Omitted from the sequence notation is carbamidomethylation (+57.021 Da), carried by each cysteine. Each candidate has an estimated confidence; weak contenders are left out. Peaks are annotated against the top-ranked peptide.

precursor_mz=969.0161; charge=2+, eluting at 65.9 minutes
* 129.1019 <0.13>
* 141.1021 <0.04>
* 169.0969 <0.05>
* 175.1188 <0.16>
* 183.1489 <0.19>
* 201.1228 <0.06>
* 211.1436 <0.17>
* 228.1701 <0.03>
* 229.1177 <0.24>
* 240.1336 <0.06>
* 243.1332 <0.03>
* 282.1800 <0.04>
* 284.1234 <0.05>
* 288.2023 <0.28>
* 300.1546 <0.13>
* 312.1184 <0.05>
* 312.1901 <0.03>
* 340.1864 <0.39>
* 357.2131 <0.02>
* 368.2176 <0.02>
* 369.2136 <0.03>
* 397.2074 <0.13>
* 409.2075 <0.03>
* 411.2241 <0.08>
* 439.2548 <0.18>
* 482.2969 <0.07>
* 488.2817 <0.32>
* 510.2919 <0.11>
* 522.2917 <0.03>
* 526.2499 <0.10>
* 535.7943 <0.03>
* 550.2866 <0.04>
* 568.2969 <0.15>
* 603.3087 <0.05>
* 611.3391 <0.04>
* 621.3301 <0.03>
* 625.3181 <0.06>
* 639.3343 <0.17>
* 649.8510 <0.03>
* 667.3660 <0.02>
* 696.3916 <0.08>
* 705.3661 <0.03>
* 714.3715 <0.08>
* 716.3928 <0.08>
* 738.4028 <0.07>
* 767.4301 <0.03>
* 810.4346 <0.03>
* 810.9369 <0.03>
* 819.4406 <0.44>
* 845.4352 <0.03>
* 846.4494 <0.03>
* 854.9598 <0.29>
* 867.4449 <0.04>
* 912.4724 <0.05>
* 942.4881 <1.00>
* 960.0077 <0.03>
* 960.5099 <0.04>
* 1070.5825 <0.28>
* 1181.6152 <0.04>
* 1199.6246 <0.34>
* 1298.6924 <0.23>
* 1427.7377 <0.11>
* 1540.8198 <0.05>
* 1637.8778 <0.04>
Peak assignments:
y1: 175.1188
y2: 288.2023
y4: 488.2817
y5: 603.3087
y6: 716.3928
y7: 845.4352
y8: 942.4881
y9: 1070.5825
y9²⁺: 535.7943
y10: 1199.6246
y11: 1298.6924
y11²⁺: 649.8510
y12: 1427.7377
y12²⁺: 714.3715
y13: 1540.8198
y14: 1637.8778
y14²⁺: 819.4406
y15²⁺: 854.9598
y16²⁺: 912.4724
b2: 229.1177
b3: 300.1546
b4: 397.2074
b5: 510.2919
b6: 639.3343
b7: 738.4028
b8: 867.4449
y10-H2O: 1181.6152
y12-H2O²⁺: 705.3661
y14-H2O²⁺: 810.4346
y15-NH3²⁺: 846.4494
a2: 201.1228
a4: 369.2136
a5: 482.2969
a6: 611.3391
precursor-H2O²⁺: 960.0077
internal AP-CO: 141.1021
internal AP: 169.0969
internal PL-CO: 183.1489
internal PL: 211.1436
internal LE: 243.1332
internal APL: 282.1800
internal DAP: 284.1234
internal PLE: 340.1864
internal VEK: 357.2131
internal APLE: 411.2241
internal PLEV: 439.2548
internal PELDA: 526.2499
internal PLEVE: 568.2969
internal PLEVEK: 696.3916
y14-H2O²⁺ isotope: 810.9369
precursor-H2O²⁺ isotope: 960.5099
Best candidate: IDAPLEVEKPELDAEIR (99%)
Modifications: none; Monoisotopic mass: 1936.0153 Da; Bonds covered: 15 of 16; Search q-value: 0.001; Cleavage: one end was not made by the enzyme; Order not fixed by the main ion series: A14-E15

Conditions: The sample: organism: Metallosphaera javensis; material: whole cells; treatment: none (host monoculture). Digestion: trypsin. These are HCD spectra acquired on Orbitrap Exploris 480.